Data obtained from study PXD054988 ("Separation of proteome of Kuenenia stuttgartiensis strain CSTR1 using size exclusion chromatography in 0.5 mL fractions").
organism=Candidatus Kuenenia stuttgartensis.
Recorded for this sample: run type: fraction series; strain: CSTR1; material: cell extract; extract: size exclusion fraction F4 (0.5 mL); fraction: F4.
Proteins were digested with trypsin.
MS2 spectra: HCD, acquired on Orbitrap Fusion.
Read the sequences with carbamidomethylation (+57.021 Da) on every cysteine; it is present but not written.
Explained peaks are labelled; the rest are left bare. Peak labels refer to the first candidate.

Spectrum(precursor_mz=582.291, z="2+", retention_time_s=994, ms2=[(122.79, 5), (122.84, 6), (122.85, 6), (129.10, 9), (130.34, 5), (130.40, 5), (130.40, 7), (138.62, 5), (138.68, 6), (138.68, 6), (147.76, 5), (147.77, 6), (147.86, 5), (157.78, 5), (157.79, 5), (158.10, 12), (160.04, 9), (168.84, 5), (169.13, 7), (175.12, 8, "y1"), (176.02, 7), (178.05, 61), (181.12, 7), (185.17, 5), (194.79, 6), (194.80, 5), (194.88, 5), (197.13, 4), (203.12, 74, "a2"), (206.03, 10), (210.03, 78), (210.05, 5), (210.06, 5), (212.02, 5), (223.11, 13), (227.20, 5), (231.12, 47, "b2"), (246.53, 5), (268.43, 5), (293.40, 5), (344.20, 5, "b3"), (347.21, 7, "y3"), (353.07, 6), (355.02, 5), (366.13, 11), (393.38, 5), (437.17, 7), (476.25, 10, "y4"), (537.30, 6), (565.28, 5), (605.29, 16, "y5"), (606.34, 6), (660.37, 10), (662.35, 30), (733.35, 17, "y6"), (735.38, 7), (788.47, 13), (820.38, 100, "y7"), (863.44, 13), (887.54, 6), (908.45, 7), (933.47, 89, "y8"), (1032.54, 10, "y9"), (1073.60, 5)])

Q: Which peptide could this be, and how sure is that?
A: MVISQEEATR (prob. 0.99)